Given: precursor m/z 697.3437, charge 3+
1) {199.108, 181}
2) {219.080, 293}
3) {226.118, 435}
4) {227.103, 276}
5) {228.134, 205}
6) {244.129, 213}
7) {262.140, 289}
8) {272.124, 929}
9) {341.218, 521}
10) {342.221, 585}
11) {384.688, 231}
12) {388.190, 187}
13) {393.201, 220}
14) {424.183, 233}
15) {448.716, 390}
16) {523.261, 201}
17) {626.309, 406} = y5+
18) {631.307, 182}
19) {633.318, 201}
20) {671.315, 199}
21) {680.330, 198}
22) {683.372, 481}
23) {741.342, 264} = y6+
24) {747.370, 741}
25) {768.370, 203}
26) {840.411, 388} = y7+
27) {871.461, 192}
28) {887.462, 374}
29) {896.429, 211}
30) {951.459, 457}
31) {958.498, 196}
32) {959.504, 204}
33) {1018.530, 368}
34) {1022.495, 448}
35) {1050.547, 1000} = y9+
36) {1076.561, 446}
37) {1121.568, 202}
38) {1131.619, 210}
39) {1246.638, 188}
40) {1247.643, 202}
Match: GSPQEYLHQPLVDYSTQK, 0.60
Observed mass: 2089.009 Da

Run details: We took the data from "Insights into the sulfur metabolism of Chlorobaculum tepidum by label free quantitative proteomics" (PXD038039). The origin of the sample is Chlorobaculum tepidum TLS. The sample: material: whole cell lysate; time: 40 hours post incubation. Protease used: trypsin. Method used for fragmentation: HCD.